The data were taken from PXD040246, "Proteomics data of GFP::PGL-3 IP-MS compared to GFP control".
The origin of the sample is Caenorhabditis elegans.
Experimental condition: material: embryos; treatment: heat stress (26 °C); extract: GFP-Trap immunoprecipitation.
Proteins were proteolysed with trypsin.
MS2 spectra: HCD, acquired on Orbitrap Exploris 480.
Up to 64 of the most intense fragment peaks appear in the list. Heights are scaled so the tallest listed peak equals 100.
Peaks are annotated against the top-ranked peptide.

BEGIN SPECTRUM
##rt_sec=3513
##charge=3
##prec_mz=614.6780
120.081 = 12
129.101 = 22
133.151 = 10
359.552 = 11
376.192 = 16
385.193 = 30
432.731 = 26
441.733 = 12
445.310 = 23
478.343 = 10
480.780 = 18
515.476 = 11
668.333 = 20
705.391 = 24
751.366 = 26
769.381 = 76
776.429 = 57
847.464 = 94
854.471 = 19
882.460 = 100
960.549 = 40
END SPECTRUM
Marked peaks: y4 (445.310) | y6 +ME (705.391) | y7 +A (776.429) | y8 +A (847.464) | y9 +I (960.549) | y9(2+) (480.780) | b6 (668.333) | b7 +T (769.381) | b7(2+) (385.193) | b8 +I (882.460) | b8(2+) (441.733) | y1-H2O (129.101) | b7-H2O (751.366) | b7-H2O(2+) (376.192) | b8-H2O(2+) (432.731) | a8 (854.471)
Top candidate: RPDGLETIIAAMEGLKK - 90%
Modifications: none
Molecular formula: C80H140N22O25S
Precursor mass error: +2.2 ppm
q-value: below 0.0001
Protein: glutamine synthetase (gln-6, O02225)
Neutral mass: 1841.012 Da